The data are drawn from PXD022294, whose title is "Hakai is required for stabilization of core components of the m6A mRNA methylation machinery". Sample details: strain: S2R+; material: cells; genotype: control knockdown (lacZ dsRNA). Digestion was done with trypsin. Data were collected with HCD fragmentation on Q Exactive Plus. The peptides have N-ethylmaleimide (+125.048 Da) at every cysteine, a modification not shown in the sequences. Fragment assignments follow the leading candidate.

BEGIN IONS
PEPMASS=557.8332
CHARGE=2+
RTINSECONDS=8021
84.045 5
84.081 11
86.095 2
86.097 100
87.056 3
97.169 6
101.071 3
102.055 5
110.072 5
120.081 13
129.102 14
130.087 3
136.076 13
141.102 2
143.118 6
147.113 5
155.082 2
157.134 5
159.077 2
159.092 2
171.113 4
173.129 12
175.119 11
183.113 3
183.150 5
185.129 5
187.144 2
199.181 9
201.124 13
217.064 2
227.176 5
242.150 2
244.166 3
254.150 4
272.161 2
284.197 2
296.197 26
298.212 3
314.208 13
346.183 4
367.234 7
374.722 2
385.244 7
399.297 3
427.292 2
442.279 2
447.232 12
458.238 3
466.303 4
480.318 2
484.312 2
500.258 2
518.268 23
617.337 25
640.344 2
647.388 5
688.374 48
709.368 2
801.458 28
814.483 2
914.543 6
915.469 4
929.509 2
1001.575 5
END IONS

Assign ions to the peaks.
86.097 -> immonium L/I, 87.056 -> immonium N, 143.118 -> internal-AV-CO, 157.134 -> internal-IA-CO, 159.077 -> internal-TG, 171.113 -> internal-AV, 173.129 -> a2, 175.119 -> y1, 183.113 -> b2-H2O, 185.129 -> internal-IA, 199.181 -> internal-II-CO, 201.124 -> b2, 227.176 -> internal-II, 242.150 -> internal-AVA, 254.150 -> internal-VAT-H2O, 272.161 -> internal-VAT, 284.197 -> internal-IAV, 296.197 -> b3-H2O, 298.212 -> internal-IIA, 314.208 -> b3, 346.183 -> y3, 385.244 -> internal-SIIA, 399.297 -> a4, 427.292 -> b4, 447.232 -> y4, 480.318 -> b5-H2O, 500.258 -> y5-H2O, 518.268 -> y5, 617.337 -> y6, 688.374 -> y7, 801.458 -> y8, 914.543 -> y9, 1001.575 -> y10

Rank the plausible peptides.
LSIIAVATGNR (confidence 0.99)

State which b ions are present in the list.
b2, b3 and b4.

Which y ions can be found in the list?
y1, y3, y4, y5, y6, y7, y8, y9 and y10.

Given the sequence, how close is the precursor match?
+1.1 ppm, based on a calculated m/z of 557.8326.

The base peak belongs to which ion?
The m/z 86.097 peak is immonium L/I, meaning the immonium ion of leucine or isoleucine.